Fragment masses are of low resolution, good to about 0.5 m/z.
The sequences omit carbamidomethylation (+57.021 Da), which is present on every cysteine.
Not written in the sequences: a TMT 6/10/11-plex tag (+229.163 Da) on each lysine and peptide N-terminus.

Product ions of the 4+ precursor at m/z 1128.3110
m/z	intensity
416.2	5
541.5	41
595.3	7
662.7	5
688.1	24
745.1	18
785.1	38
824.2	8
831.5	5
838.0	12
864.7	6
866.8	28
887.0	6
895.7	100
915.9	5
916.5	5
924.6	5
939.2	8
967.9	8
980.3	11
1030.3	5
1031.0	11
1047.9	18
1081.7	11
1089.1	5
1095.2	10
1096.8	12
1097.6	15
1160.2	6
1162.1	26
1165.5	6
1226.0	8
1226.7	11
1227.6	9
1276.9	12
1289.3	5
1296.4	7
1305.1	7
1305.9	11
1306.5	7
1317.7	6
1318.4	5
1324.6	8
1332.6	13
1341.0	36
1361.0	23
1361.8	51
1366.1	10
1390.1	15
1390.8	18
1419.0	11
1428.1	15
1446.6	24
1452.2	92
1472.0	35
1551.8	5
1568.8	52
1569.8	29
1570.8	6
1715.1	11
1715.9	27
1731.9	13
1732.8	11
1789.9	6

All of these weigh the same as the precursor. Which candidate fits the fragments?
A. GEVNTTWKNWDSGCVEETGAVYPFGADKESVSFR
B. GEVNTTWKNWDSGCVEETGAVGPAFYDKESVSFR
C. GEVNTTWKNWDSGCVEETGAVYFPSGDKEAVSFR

GEVNTTWKNWDSGCVEETGAVYPFGADKESVSFR, listed as A. Compare the matched b and y ions: 40 for A, 36 for B and 35 for C.

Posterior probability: 99%
Explained peaks: b2 = 416.2 | y7(2+) = 541.5 | y5 = 595.3 | b8(2+) = 688.1 | b9(2+) = 745.1 | y12(2+) = 785.1 | b6 = 831.5 | b10(2+) = 838.0 | y13(2+) = 866.8 | b11(2+) = 895.7 | y14(2+) = 915.9 | b12(2+) = 939.2 | y16(2+) = 980.3 | y17(2+) = 1031.0 | b14(2+) = 1047.9 | y7 = 1081.7 | y18(2+) = 1095.2 | y27(3+) = 1165.5 | b17(2+) = 1226.0 | b18(2+) = 1276.9 | y21(2+) = 1289.3 | b19-18(2+) = 1296.4 | b19(2+) = 1305.1 | y22(2+) = 1317.7 | y10 = 1324.6 | b20(2+) = 1341.0 | y23(2+) = 1361.0 | b21(2+) = 1390.1 | y24(2+) = 1419.0 | b22(2+) or y11 = 1472.0 | y12-17 = 1551.8 | y12 = 1568.8 | y12 M+1 = 1569.8 | b27(2+) = 1715.1 | y13 = 1731.9 | y13 M+1 = 1732.8 | b11 = 1789.9